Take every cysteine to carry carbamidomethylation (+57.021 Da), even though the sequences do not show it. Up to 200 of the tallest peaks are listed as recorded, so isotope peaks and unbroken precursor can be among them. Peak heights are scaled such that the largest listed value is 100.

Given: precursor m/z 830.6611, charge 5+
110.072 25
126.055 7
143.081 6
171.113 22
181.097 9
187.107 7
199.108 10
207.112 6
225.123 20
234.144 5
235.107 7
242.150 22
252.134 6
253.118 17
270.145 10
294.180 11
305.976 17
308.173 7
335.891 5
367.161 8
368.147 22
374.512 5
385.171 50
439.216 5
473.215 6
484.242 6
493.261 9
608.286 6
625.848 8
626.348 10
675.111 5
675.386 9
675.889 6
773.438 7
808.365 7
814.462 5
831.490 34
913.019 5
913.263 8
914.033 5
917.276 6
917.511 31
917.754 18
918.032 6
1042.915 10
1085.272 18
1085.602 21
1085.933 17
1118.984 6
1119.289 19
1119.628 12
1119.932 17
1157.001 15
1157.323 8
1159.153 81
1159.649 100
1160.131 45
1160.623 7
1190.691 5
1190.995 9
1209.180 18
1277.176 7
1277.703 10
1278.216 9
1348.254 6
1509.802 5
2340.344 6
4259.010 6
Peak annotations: 110.072 -> imm H | 143.081 -> a1 | 171.113 -> int(GI) | 181.097 -> int(PT-H2O) | 199.108 -> int(PT) | 234.144 -> y2 | 242.150 -> a2 | 252.134 -> b2-H2O | 253.118 -> b2-NH3 | 270.145 -> b2 | 308.173 -> int(AHV) | 367.161 -> b3-H2O | 368.147 -> b3-NH3 | 385.171 -> b3 | 473.215 -> y9(2+) | 484.242 -> b4 | 493.261 -> y5 | 608.286 -> y6 | 808.365 -> y8 | 1085.272 -> y32(3+) | 1085.602 -> y32(3+) iso1 | 1085.933 -> y32(3+) iso2 | 1159.153 -> y22(2+) | 1159.649 -> y22(2+) iso1 | 1348.254 -> y26(2+) | 1509.802 -> y15
Top hit: [Acetyl]-QVDVPTLTGAFGILAAHVPTLQVLRPGLVVVHAEDGTTSK
Confidence in the match: 0.30
Measured neutral mass: 4148.269 Da

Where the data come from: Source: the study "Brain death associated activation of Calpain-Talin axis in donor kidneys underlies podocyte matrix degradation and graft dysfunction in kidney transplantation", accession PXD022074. Organism: Homo sapiens. The sample: run type: fraction series; material: kidney cortex biopsy, pooled; fraction: gel slice 22. Proteins were cut into peptides with trypsin. The peptides were measured on Q Exactive HF.